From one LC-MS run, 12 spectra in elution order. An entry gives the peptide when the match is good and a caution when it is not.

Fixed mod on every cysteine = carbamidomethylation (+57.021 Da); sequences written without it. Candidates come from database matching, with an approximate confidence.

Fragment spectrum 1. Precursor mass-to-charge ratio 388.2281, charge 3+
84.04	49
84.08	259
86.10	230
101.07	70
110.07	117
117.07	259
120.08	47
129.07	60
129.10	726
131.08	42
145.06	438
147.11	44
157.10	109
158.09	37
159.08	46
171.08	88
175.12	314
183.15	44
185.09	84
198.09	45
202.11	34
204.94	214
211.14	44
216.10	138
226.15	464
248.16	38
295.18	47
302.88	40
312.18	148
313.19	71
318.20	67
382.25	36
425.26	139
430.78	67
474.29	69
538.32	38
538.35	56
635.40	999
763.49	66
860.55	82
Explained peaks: y1+ +R 175.12; y2+ +H 312.18; y3+ +I 425.26; y4+ +L 538.35; y5+ +P 635.40; y5++ 318.20; y6+ +K 763.49; y6++ 382.25; y7+ +P 860.55; y7++ 430.78; y8++ +S 474.29; y10++ +GA 538.32; b2+ +SG 145.06; b3+ +A 216.10; y1-NH3+ 158.09; b3-H2O+ 198.09; a2+ 117.07; internal-GA-CO 101.07; internal-GA 129.07; internal-AS-CO 131.08; internal-SP-CO 157.10; internal-AS 159.08; internal-PL-CO 183.15; internal-SP 185.09; internal-PL 211.14; internal-PK 226.15; internal-SPK-H2O 295.18; internal-SPK 313.19; imm K-NH3 84.08; imm L/I 86.10; imm H 110.07
Likeliest peptide: SGASPKPLIHR
Conf.: 0.99
Modified residues: none; Explained intensity: 79%

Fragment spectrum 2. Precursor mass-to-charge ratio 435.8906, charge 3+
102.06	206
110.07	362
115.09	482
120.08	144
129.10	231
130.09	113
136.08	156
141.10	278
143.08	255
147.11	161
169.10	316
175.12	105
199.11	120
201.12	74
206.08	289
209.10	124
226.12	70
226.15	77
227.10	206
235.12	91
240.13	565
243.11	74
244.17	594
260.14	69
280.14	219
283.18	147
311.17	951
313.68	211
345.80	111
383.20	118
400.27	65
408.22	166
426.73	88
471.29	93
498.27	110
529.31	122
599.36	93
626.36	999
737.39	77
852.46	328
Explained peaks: y1+ +K 147.11; y2+ +P 244.17; y4+ +NL 471.29; y6+ +GA 599.36; b2+ +AA 143.08; b3+ +H 280.14; y1-H2O+ 129.10; y1-NH3+ 130.09; y2-H2O+ 226.15; a2+ 115.09; internal-GAN 243.11; imm H 110.07
Likeliest peptide: AAHPQSDGANLPK
Conf.: 0.99
Modified residues: none; Explained intensity: 30%

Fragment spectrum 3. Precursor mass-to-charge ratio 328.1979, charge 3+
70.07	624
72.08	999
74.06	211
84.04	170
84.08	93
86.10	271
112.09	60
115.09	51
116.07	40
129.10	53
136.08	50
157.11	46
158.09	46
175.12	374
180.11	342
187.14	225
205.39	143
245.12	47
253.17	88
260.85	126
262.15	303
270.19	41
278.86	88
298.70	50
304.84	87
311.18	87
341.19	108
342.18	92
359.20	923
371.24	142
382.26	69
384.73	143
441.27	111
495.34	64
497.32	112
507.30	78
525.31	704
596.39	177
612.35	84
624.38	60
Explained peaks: y1+ +R 175.12; y5+ 612.35; b3+ +RTL 371.24; b5+ +PK 596.39; b5++ 298.70; y1-H2O+ 157.11; y1-NH3+ 158.09; imm P 70.07; imm T 74.06; imm K-NH3 84.08; imm L/I 86.10; imm R-NH3 112.09
Likeliest peptide: RTLPKPDR
Conf.: 0.85
Other possibilities: another sequence or form (confidence 0.15)
Modified residues: none; Explained intensity: 29%

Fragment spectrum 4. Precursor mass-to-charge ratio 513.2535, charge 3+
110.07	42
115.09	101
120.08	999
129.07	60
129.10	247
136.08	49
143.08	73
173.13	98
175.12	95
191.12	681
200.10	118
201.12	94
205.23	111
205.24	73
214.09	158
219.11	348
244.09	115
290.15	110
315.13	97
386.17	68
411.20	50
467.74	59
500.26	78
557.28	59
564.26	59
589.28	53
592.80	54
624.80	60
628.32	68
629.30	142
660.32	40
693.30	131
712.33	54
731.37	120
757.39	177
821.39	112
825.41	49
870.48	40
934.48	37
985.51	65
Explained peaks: y1+ +R 175.12; y4+ +M(+15.99)QN 564.26; y5+ +E 693.30; y6+ +K 821.39; y6++ 411.20; y7+ +I 934.48; y7++ 467.74; y10++ +GAD 589.28; y11++ +A 624.80; y12++ +A 660.32; b2+ +AF 219.11; b3+ +A 290.15; y4-CH4SO+ 500.26; y5-CH4SO+ 629.30; y6-CH4SO+ 757.39; y7-CH4SO+ 870.48; y8-CH4SO+ 985.51; y10-CH4SO++ 557.28; y11-CH4SO++ 592.80; y12-CH4SO++ 628.32; a2+ 191.12; internal-AA-CO 115.09; internal-AG 129.07; internal-AA 143.08; internal-AAG 200.10; internal-GAD 244.09; internal-AGAD 315.13; imm F 120.08
Likeliest peptide: AFAAGADIKEM(+15.99)QNR
Conf.: 0.99
Modified residues: oxidation on M11; Explained intensity: 78%

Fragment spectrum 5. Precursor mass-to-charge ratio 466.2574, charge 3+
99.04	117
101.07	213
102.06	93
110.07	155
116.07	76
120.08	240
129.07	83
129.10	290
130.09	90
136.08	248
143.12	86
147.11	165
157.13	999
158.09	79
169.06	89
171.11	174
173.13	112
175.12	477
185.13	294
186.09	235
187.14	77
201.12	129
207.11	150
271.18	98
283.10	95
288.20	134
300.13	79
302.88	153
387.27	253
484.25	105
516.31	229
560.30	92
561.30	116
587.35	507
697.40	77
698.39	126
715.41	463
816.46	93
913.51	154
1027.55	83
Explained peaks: y1+ +R 175.12; y2+ +L 288.20; y3+ +V 387.27; y4+ +E 516.31; y5+ +A 587.35; y6+ +Q 715.41; y7+ +T 816.46; y8+ +P 913.51; y9+ +N 1027.55; b2+ +AL 185.13; b5+ +GQN 484.25; y1-NH3+ 158.09; y2-NH3+ 271.18; y6-H2O+ 697.40; y6-NH3+ 698.39; a2+ 157.13; internal-LG-CO 143.12; internal-LG 171.11; internal-GQ 186.09; internal-GQN 300.13; imm Q 101.07; imm E 102.06
Likeliest peptide: ALGQNPTQAEVLR
Conf.: 0.99
Modified residues: none; Explained intensity: 67%

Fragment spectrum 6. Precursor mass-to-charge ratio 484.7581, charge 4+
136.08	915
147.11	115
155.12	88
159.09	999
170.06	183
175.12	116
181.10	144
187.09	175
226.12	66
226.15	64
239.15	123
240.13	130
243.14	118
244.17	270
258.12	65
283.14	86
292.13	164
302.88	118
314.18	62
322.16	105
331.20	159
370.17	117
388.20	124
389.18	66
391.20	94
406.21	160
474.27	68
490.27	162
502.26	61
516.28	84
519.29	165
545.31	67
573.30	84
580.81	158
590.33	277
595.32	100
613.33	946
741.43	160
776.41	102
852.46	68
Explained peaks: y1+ +K 147.11; y2+ +P 244.17; y3+ +S 331.20; y5+ +GQ 516.28; y6+ +P 613.33; y7+ +K 741.43; y10++ +YQQ 580.81; b2+ +KN 243.14; b3+ +Y 406.21; b4+ +L 519.29; b5+ +A 590.33; b6+ +W 776.41; y2-H2O+ 226.15; y6-H2O+ 595.32; y8-NH3+ 852.46; y9-H2O++ 490.27; b2-NH3+ 226.12; b3-H2O+ 388.20; b3-NH3+ 389.18; b4-NH3+ 502.26; b5-NH3+ 573.30; internal-AW 258.12; internal-PGQ 283.14; internal-YQ 292.13; internal-PGQS 370.17; internal-NYL 391.20; imm Y 136.08; imm W 159.09
Likeliest peptide: KNYLAWYQQKPGQSPK
Conf.: 0.99
Modified residues: none; Explained intensity: 81%

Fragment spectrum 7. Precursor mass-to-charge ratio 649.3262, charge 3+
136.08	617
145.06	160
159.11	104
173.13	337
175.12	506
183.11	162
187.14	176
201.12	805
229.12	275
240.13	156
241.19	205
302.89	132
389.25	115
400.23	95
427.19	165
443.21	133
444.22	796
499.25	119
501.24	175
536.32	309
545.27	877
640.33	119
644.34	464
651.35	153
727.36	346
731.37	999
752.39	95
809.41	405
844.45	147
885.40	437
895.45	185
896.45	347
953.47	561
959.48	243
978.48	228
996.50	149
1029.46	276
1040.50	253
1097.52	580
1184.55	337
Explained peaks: y1+ +R 175.12; y4+ +PGD 444.22; y5+ +T 545.27; y6+ +V 644.34; y7+ +S 731.37; y8+ +L 844.45; y4-NH3+ 427.19
Likeliest peptide: (+42.01)-DIVM(+15.99)TQSPATLSVTPGDR
Conf.: 0.90
Modified residues: acetylation on the N-terminus and oxidation on M4; Explained intensity: 31%

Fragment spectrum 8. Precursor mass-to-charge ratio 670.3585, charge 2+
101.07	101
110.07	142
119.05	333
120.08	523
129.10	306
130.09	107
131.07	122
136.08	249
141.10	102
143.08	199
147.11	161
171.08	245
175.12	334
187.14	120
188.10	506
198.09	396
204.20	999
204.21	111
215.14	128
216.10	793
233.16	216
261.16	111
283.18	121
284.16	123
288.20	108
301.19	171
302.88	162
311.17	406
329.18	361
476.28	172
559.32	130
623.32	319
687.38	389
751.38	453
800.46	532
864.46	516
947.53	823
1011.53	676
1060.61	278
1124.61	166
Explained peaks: y1+ +R 175.12; y2+ +L 288.20; y4+ +TS 476.28; y5+ +M(+15.99) 623.32; y6+ +Q 751.38; y7+ +L 864.46; y8+ +F 1011.53; y9+ +L 1124.61; b2+ +NT 216.10; b3+ +L 329.18; y5-CH4SO+ 559.32; y6-CH4SO+ 687.38; y7-CH4SO+ 800.46; y8-CH4SO+ 947.53; y9-CH4SO+ 1060.61; b2-H2O+ 198.09; b3-H2O+ 311.17; a2+ 188.10; a3+ 301.19; internal-TL-CO 187.14; internal-TL 215.14; internal-LF-CO 233.16; internal-LF 261.16; imm Q 101.07; imm F 120.08
Likeliest peptide: NTLFLQM(+15.99)TSLR
Conf.: 0.99
Modified residues: oxidation on M7; Explained intensity: 71%

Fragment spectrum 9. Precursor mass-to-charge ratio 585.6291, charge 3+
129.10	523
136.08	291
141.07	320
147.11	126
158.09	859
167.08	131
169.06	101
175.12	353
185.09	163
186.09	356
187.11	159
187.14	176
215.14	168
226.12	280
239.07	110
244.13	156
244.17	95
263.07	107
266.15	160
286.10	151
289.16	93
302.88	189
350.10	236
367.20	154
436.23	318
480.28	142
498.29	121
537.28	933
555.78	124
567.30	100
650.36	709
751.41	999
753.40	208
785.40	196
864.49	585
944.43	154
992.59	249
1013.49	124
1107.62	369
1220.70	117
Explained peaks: y1+ +R 175.12; y2+ +N 289.16; y3+ +F 436.23; y4+ +T 537.28; y5+ +L 650.36; y6+ +T 751.41; y7+ +L 864.49; y8+ +K 992.59; y9+ +D 1107.62; y10+ +I 1220.70; y13++ +SDM(+15.99) 785.40; b2+ +NA 186.09; y13-CH4SO++ 753.40; b2-NH3+ 169.06; a2+ 158.09; internal-LT-CO 187.14; internal-LT 215.14; internal-DK 244.13; internal-DM(+15.99) 263.07; internal-SDM(+15.99) 350.10
Likeliest peptide: NASDM(+15.99)IDKLTLTFNR
Conf.: 0.99
Modified residues: oxidation on M5; Explained intensity: 67%

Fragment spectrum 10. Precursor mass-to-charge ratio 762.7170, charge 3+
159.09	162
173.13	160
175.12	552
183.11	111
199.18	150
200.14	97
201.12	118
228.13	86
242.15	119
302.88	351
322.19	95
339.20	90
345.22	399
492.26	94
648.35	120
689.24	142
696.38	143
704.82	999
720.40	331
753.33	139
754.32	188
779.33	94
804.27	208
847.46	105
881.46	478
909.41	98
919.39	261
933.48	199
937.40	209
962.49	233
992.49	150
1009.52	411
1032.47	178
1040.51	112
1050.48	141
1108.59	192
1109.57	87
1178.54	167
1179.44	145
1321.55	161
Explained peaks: y1+ +R 175.12; y2+ +F 322.19; y5+ +NLF 696.38; y7+ +GQ 881.46; y8+ +Q 1009.52; y9+ +V 1108.59; b7+ 779.33; b9+ +GT 937.40; b10+ +I 1050.48; b11+ +Q 1178.54; y8-NH3+ 992.49; b9-H2O+ 919.39; b10-H2O+ 1032.47; a3+ 242.15; a9+ 909.41
Likeliest peptide: (+42.01)-AGVDQHEGTIQVQGQNLFFR
Conf.: 0.90
Modified residues: acetylation on the N-terminus; Explained intensity: 40%

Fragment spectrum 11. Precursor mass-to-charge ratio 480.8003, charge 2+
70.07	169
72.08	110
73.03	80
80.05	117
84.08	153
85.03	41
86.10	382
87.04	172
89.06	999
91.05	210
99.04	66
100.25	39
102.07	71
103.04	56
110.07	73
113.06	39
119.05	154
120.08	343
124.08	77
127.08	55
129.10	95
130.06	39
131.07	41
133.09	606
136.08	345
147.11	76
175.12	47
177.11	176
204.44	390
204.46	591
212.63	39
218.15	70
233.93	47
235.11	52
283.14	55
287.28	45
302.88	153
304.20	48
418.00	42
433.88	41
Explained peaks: no ion series assigned
Likeliest peptide: unidentified

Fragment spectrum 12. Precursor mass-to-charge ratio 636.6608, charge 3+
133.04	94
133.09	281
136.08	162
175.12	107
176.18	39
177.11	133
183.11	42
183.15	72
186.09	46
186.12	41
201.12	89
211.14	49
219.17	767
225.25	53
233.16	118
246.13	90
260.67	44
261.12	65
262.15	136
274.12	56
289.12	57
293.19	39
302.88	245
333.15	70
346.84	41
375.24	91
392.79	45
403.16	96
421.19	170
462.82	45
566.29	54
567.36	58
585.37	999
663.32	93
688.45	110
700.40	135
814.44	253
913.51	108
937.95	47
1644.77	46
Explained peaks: y1+ +R 175.12; y2+ +S 262.15; y3+ +I 375.24; y5+ +PL 585.37; y5++ 293.19; y6+ +D 700.40; y7+ +N 814.44; y8+ +V 913.51; b3+ +FLC 421.19; b5+ +LE 663.32; y5-H2O+ 567.36; a2+ 233.16; internal-IS-H2O 183.11; internal-PL-CO 183.15; internal-GQ 186.09; internal-IS 201.12; internal-PL 211.14; internal-LC-CO 246.13; internal-LC 274.12; internal-FGQ 333.15; internal-CLE 403.16; imm C(cam) 133.04
Likeliest peptide: FLCLEFGQVNDPLISR
Conf.: 0.99
Modified residues: only the fixed ones; Explained intensity: 57%

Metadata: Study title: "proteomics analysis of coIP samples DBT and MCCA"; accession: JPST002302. Sampled organism(s): Mus musculus. Sample conditions: genotype: wild type; treatment: IgG control pull-down. Digest: trypsin. How were the spectra acquired? On Q Exactive, using HCD.